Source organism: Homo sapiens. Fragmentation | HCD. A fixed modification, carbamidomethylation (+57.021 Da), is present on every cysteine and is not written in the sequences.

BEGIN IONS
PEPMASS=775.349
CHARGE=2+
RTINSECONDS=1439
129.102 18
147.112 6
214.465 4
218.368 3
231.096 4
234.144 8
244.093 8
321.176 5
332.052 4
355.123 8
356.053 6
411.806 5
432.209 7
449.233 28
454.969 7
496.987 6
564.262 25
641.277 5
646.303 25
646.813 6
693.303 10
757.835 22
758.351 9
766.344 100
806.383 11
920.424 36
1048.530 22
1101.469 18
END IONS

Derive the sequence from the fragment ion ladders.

Taking the precursor at m/z 775.349 with its charge of 2+, we get a neutral mass of 1548.683 Da.

Stepping through the y ions from the C-terminus, beginning from water plus a proton (19.018):
y1 147.112: +128.094 = K
y2 234.144: +87.032 = S
y3 321.176: +87.032 = S
y4 449.233: +128.057 = Q
y5 564.262: +115.029 = D
y6 693.303: +129.041 = E
y7 806.383: +113.080 = L/I
y8 920.424: +114.041 = N
y9 1048.530: +128.106 = K
How far from the last y ion to MH+? 501.16 = unidentified residues

Reading, N- to C-terminus: [501.16]KNLEDQSSK (unresolved stretches are given as masses). Mass does not tell L from I, so L stands for either.

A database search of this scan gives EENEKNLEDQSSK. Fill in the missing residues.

501.16 = EENE (calculated 501.171)
Peptide mass: 1548.690 Da (calculated).

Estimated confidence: very strong
Fragment matches:
129.102	y1-H2O
147.112	y1
231.096	a2
234.144	y2
244.093	EN internal
321.176	y3
355.123	b3-H2O
432.209	y4-NH3
449.233	y4
564.262	y5
646.303	y11++
693.303	y6
766.344	parent-H2O++
806.383	y7
920.424	y8
1048.530	y9
1101.469	b9